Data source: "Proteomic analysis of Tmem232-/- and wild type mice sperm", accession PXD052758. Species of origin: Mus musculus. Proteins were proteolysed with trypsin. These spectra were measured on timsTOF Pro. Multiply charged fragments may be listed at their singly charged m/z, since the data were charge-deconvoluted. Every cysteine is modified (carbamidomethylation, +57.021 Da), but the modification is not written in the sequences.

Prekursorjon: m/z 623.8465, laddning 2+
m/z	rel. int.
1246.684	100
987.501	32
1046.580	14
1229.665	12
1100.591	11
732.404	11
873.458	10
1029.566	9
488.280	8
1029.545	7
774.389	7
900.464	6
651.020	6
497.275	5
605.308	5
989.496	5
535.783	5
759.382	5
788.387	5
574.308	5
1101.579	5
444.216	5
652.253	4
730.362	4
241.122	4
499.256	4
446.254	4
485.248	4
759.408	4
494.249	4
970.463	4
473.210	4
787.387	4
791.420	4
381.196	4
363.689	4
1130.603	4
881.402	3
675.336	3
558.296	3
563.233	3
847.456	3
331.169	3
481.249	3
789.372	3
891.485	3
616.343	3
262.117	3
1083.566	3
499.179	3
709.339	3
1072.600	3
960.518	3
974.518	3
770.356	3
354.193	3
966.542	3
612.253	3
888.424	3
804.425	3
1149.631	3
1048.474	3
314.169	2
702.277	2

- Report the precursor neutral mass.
  1245.678 Da; that is (m/z − 1.00728) times 2.

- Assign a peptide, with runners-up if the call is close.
  VTGTRPFNNLK
Assignment confidence: confident, 99%

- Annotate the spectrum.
  precursor = 1246.684 | b9 = 987.501 | y9 = 1046.580 | b10 = 1100.591 | y6 = 732.404 | b8 = 873.458 | y4 = 488.280 | y9-NH3 = 1029.545 | b5-H2O = 497.275 | y10 2+ = 574.308 | b9-H2O 2+ = 485.248 | b7 = 759.408 | b9 2+ = 494.249 | b9-NH3 = 970.463 | y10-NH3 = 1130.603 | b10-NH3 = 1083.566

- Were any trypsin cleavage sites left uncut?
  Zero.

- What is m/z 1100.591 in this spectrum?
  The annotation at m/z 1100.591 is b10, which stands for the first 10 residues (VTGTRPFNNL), charge 1+.

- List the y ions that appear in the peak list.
  y4, y6, y9 and y10.

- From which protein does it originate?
  Fibrous sheath-interacting protein 2 (Fsip2, A2ARZ3), residues 968 to 978.